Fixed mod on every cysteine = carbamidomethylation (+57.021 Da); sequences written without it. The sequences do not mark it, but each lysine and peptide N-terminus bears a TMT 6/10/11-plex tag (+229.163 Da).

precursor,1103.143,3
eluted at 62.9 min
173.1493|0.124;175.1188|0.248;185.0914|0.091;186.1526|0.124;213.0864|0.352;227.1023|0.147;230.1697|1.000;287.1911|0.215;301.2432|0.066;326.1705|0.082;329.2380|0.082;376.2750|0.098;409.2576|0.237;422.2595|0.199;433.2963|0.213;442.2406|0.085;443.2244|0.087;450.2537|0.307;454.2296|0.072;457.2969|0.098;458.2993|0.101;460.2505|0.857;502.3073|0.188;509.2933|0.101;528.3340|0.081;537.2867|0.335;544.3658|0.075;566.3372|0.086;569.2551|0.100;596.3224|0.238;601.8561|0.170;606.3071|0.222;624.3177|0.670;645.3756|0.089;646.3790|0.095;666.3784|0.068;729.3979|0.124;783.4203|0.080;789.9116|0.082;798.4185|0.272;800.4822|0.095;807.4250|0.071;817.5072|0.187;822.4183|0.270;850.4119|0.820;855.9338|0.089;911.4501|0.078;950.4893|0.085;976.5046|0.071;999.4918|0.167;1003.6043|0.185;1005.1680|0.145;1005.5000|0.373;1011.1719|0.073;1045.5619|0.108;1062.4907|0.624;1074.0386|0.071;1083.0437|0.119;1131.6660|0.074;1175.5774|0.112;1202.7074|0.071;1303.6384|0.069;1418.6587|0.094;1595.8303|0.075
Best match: GYSSPEPDIQDS(+79.97)S(+79.97)GS(+79.97)EAQSVKPSTR
Confidence: very high, 98%
Not ruled out: -
Modifications: phosphorylation on S12, phosphorylation on S13 and phosphorylation on S15
Formula: C123[13C]8H212N33[15N]2O58P3
Calculated monoisotopic mass: 3306.4137 Da
Bond coverage: 16 of 24
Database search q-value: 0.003
Protein match: Oxysterol-binding protein-related protein 8 (OSBPL8, Q9BZF1)
Organism: Homo sapiens
Neutral mass: 3306.407 Da
Ions assigned: 230.1697 [whole tag]; 460.2505 [y4]; 850.4119 [b6]; 624.3177 [b4]; 1062.4907 [b8]; 213.0864 [internal PD]; 537.2867 [b3]; 450.2537 [b2]; 822.4183 [a6]; 175.1188 [y1]; 596.3224 [a4]; 409.2576 [y5^2]; 606.3071 [b4-18]; 287.1911 [b1]; 422.2595 [a2]; 502.3073 [y7^2]; 817.5072 [y5]; 1003.6043 [y7]; 601.8561 [y9^2]; 227.1023 [internal PE]; 729.3979 [y12-98^2]; 1175.5774 [b9]; 509.2933 [a3]; 569.2551 [internal PDIQD]; 800.4822 [y5-17]; 1418.6587 [b11]; 185.0914 [internal SP]; 443.2244 [y4-17]; 566.3372 [y8^2]; 442.2406 [y4-18]; 326.1705 [internal PDI]; 544.3658 [internal SVK]; 1131.6660 [y8]; 454.2296 [internal PDIQ]; 1202.7074 [y9]; 1303.6384 [b10]; 666.3784 [y10^2]

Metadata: Sample from Homo sapiens. Experimental condition: strain: HuCCT1; material: biliary tract cancer cells; extract: IMAC phosphopeptide enrichment. The digestion used trypsin. MS instrument: Q Exactive.